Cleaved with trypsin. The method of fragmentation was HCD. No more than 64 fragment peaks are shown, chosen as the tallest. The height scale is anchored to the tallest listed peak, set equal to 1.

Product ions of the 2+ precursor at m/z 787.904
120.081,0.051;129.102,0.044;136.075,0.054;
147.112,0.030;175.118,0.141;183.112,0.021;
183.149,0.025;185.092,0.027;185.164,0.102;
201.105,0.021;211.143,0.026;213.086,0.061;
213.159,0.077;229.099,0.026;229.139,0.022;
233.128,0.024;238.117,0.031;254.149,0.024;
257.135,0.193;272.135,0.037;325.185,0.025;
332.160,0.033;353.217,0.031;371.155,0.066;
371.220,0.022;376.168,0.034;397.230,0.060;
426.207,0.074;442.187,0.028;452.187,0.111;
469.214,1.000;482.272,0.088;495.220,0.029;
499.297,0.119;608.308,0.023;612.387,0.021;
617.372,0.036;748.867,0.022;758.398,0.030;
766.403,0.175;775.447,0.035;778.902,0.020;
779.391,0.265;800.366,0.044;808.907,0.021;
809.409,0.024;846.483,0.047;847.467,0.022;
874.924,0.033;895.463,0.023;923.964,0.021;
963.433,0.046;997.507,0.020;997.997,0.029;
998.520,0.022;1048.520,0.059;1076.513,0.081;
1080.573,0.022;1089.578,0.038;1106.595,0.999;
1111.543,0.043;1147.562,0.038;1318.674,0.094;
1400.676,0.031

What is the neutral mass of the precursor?
The neutral mass is 1573.793 Da, from (m/z − 1.00728) × 2.

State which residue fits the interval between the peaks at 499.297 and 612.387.
The two peaks differ by 113.090; this matches leucine or isoleucine (L/I), residue mass 113.084.

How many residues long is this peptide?
Residues: 13.

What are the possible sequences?
1. [+43.0058]-GRPDPYAYIPLNR, 99%

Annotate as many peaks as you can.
{"136.075": "immonium Y", "175.118": "y1", "183.149": "int. IP-CO", "185.092": "int. PD-CO", "211.143": "int. IP", "213.086": "int. PD", "229.139": "a2", "257.135": "b2", "272.135": "y2-NH3", "325.185": "int. PLN", "332.160": "int. PYA", "452.187": "b4-NH3", "469.214": "b4", "482.272": "y4-NH3", "495.220": "int. PYAY", "499.297": "y4", "608.308": "int. PYAYI", "612.387": "y5", "775.447": "y6", "778.902": "precursor-H2O^2+", "779.391": "precursor-NH3^2+", "800.366": "b7", "846.483": "y7", "963.433": "b8", "1048.520": "a9", "1076.513": "b9", "1089.578": "y9-NH3", "1106.595": "y9", "1318.674": "y11"}

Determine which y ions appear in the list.
y1, y4, y5, y6, y7, y9 and y11.

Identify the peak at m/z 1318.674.
m/z 1318.674 = y11; the last 11 residues (PDPYAYIPLNR), charge 1+.

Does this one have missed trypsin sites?
None were missed.